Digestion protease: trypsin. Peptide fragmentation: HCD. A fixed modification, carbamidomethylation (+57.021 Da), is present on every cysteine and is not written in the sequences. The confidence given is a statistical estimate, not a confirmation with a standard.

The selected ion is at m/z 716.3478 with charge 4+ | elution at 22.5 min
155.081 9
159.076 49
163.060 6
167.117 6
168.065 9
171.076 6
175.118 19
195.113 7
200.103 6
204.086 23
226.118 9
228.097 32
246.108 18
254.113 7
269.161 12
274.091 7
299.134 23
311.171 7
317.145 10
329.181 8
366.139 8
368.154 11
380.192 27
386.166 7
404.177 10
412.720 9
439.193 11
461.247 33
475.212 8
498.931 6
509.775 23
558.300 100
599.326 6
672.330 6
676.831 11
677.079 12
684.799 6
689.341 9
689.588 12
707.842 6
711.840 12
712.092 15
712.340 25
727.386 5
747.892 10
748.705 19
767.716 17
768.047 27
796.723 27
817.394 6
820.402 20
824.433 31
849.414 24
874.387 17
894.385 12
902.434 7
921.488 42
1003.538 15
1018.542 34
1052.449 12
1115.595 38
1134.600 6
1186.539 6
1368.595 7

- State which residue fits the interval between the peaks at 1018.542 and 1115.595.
  It works out to 97.053, which fits proline (P) (residue mass 97.053).

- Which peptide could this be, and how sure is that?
  SASASASGPCVHQQPPGQPPPPQLSSHR
P(correct): 99%

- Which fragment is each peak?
  155.081 is GP internal; 159.076 is b(2); 167.117 is PP-CO internal; 175.118 is y(1); 195.113 is PP internal; 226.118 is QP internal; 228.097 is b(3)-H2O; 246.108 is b(3); 299.134 is b(4)-H2O; 311.171 is QLS-H2O internal; 317.145 is b(4); 329.181 is QLS internal; 380.192 is QPPG internal; 386.166 is b(5)-H2O; 404.177 is b(5); 412.720 is y(7)++; 461.247 is y(8)++; 475.212 is b(6); 498.931 is y(14)+++; 509.775 is y(9)++; 558.300 is y(10)++; 599.326 is y(5); 676.831 is y(26)++++; 677.079 is y(26)++++ 13C; 684.799 is b(14)++; 711.840 is p-H2O++++; 712.092 is p-NH3++++; 712.340 is p-NH3++++ 13C; 727.386 is y(6); 747.892 is y(14)++; 748.705 is y(20)+++; 767.716 is y(21)+++; 768.047 is y(21)+++ 13C; 796.723 is y(22)+++; 820.402 is y(23)+++; 824.433 is y(7); 849.414 is y(24)+++; 874.387 is b(18)++; 921.488 is y(8); 1018.542 is y(9); 1115.595 is y(10); 1368.595 is b(14)